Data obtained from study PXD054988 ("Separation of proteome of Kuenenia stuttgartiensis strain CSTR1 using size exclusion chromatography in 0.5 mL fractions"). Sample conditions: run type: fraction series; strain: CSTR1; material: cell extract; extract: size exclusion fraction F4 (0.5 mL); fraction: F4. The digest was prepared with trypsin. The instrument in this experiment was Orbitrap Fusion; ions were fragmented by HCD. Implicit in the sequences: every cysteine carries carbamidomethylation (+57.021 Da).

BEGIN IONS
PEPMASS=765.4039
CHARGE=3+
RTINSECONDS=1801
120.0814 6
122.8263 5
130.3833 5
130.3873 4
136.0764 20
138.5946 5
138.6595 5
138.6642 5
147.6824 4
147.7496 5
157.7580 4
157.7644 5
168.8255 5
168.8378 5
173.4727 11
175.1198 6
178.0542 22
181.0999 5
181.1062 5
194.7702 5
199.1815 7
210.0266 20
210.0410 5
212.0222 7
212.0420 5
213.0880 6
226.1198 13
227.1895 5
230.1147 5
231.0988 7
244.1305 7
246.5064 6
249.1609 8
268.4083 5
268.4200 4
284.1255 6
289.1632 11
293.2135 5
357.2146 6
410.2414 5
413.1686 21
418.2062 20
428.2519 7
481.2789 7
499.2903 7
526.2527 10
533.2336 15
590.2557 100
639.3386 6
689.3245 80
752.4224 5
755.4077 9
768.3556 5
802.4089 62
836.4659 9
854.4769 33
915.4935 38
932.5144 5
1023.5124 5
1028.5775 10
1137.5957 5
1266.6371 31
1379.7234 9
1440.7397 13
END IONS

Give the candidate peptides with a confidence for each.
GSVLAAQQVPDAEIILVGDENR, 99%

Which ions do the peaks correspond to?
590.2557 [y5]; 689.3245 [y6]; 802.4089 [y7]; 915.4935 [y8]; 854.4769 [b9]; 1266.6371 [b13]; 413.1686 [int(PDAE)]; 418.2062 [y3]; 533.2336 [y4]; 1440.7397 [y13]; 226.1198 [b3-H2O]; 289.1632 [y2]; 526.2527 [int(PDAEI)]; 1028.5775 [y9]; 1379.7234 [b14]; 836.4659 [b9-H2O]; 755.4077 [b8]; 244.1305 [b3]; 428.2519 [b5]; 499.2903 [b6]; 481.2789 [b6-H2O]; 639.3386 [int(PDAEII)]; 213.0880 [int(PD)]; 357.2146 [b4]; 284.1255 [int(PDA)]; 175.1198 [y1]; 410.2414 [b5-H2O]; 1137.5957 [b12]

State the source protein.
Phosphate acyltransferase (plsX, Q1PYH2, Kuenenia stuttgartiensis), residues 20 to 41.

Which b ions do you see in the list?
b3, b4, b5, b6, b8, b9, b12, b13 and b14.

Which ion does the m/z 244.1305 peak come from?
m/z 244.1305, ion b3, the first 3 residues (GSV), charge 1+.

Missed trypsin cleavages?
There are none.